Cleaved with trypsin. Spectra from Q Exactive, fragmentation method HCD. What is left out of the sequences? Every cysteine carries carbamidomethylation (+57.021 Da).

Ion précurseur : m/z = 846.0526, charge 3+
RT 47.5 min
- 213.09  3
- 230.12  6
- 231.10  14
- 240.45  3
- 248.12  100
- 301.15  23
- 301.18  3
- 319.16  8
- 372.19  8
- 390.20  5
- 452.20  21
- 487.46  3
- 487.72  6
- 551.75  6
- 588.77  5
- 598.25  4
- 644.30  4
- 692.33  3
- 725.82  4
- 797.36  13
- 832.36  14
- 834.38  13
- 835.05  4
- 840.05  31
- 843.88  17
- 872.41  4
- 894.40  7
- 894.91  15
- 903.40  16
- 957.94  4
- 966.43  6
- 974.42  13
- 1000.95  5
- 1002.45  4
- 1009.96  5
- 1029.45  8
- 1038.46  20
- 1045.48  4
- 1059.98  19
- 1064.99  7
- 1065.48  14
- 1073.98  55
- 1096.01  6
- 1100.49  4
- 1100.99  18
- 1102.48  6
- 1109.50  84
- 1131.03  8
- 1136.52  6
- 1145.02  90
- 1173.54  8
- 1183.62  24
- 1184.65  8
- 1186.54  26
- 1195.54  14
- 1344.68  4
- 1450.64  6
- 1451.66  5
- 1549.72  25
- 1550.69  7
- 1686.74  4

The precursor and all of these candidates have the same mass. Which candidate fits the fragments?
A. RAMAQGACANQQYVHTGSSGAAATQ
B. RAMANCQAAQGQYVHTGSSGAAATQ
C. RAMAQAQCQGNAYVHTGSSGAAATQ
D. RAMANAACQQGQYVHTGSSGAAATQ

Choose B, RAMANCQAAQGQYVHTGSSGAAATQ.

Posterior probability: 99%
Fragment assignments: 230.12 y2-H2O, 231.10 y2-NH3, 248.12 y2, 301.15 y3-H2O, 319.16 y3, 372.19 y4-H2O, 390.20 y4, 452.20 b8 2+, 487.72 b9 2+, 551.75 b10 2+, 644.30 b12 2+, 692.33 y8, 725.82 b13 2+, 832.36 b7, 840.05 p-H2O 3+, 843.88 b15 2+, 894.40 b16 2+, 903.40 b8, 957.94 b18-NH3 2+, 966.43 b18 2+, 974.42 b9, 1000.95 b19-H2O 2+, 1009.96 b19 2+, 1029.45 b20-H2O 2+, 1038.46 b20 2+, 1064.99 b21-H2O 2+, 1065.48 b21-NH3 2+, 1073.98 b21 2+, 1100.49 b22-H2O 2+, 1100.99 b22-NH3 2+, 1102.48 b10, 1109.50 b22 2+, 1136.52 b23-NH3 2+, 1145.02 b23 2+, 1186.54 b24-H2O 2+, 1195.54 b24 2+, 1450.64 b13, 1549.72 b14, 1686.74 b15